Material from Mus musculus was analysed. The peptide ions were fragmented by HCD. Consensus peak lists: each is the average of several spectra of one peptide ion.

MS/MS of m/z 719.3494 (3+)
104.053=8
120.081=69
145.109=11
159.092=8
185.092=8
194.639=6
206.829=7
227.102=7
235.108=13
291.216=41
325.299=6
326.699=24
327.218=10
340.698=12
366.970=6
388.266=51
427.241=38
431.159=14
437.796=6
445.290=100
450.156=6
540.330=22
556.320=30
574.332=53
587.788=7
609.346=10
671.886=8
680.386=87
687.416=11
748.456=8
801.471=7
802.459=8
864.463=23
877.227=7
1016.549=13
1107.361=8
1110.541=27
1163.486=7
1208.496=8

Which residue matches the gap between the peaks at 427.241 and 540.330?
Difference 113.089, in line with leucine or isoleucine (L/I) (residue mass 113.084).

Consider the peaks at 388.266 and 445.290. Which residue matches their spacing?
It works out to 57.024, which fits glycine (G) (residue mass 57.021).

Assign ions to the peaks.
291.216: y1, 388.266: y2, 194.639: y2++, 445.290: y3, 574.332: y4, 687.416: y5, 801.471: y6, 427.241: b3, 540.330: b4, 1208.496: b10, 556.320: y4-H2O, 609.346: b5-H3PO4, 680.386: b6-H3PO4, 864.463: b8-H3PO4, 1110.541: b10-H3PO4, 185.092: PS internal, 431.159: PSMD internal, 104.053: immonium M, 120.081: immonium F, 145.109: tag ion

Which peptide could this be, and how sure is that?
* (itraq4)-GPQIS(ph)APSMDFNLEGPK(itraq4) [0.98]

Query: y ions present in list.
y1, y2, y3, y4, y5 and y6.

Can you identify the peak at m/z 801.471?
It is y6 at m/z 801.471: the last 6 residues (NLEGPK), charge 1+.

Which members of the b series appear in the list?
b3, b4 and b10.